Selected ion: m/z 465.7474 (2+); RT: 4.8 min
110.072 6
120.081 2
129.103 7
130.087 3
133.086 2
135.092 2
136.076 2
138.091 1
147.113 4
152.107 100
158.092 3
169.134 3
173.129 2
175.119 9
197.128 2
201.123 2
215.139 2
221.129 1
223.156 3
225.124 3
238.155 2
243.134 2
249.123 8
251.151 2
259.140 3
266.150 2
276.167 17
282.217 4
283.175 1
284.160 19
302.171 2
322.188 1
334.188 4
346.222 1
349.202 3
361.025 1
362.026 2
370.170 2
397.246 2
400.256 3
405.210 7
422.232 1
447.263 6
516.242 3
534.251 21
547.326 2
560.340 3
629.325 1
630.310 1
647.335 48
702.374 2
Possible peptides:
* SK[+68.0262]IEETR (secure)
Calculated mass: 929.4818 Da; Mass error: -1.7 ppm; Intensity explained: 43%; Protein match: Cytochrome bd-I ubiquinol oxidase subunit 2 (cydB, P0ABK4); Location: 108-114; Observed mass: 929.480 Da; Order taken from the database: none
Peak identities:
158.092  y1-NH3
175.119  y1
215.139  internal IE-CO
225.124  internal IE-H2O
243.134  internal IE
259.140  y2-NH3
266.150  b2-H2O
276.167  y2
284.160  b2
397.246  b3
405.210  y3
422.232  y6(2+)
516.242  y4-H2O
534.251  y4
629.325  y5-H2O
630.310  y5-NH3
647.335  y5

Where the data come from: This sample is of Escherichia coli origin. The sample: material: whole-cell protein; genotype: wild type; extract: crotonyl-lysine peptide enrichment. Digest: trypsin. Data were collected with HCD fragmentation on Q Exactive.